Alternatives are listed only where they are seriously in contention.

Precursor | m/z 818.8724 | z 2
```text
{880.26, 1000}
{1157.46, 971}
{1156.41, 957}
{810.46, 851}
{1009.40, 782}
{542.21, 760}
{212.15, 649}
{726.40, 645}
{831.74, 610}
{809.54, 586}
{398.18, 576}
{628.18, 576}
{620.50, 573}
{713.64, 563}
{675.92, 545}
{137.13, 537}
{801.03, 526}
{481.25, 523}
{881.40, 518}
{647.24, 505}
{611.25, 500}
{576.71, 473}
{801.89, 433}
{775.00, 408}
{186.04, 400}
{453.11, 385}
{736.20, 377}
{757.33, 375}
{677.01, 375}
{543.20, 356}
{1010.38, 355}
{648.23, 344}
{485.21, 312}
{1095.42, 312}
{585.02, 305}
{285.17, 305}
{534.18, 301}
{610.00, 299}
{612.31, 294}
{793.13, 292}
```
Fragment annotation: 137.13 = y1-H2O, 186.04 = b2, 212.15 = y2, 398.18 = y3, 481.25 = b5, 485.21 = y4, 542.21 = y5, 543.20 = y5 isotope, 611.25 = b6-NH3, 628.18 = b6, 647.24 = y12++, 675.92 = y13++, 726.40 = y14++, 736.20 = y7, 757.33 = b7, 809.54 = prec-H2O++, 880.26 = y9, 881.40 = y9 isotope, 1009.40 = y10, 1010.38 = y10 isotope, 1095.42 = b11, 1156.41 = y11
Top hit: GQTGHFEGSGHGSWGK(+8) (high)
Mods: a heavy SILAC label on K16
Chemical formula: C64[13C]6H97N21[15N]2O23
Monoisotopic mass: 1635.7270 Da
Explained intensity: 59%
Taxon: Homo sapiens
Observed mass: 1635.730 Da
Residues whose order the peaks leave open: G1-Q2, G8-S9, G10-H11, G15-K16

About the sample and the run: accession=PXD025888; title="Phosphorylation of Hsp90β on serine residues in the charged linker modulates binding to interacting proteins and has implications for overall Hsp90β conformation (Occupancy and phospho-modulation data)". Sample: Homo sapiens. Mass spectrometer: Orbitrap Fusion. Expect fragment mass errors of up to 0.5 m/z.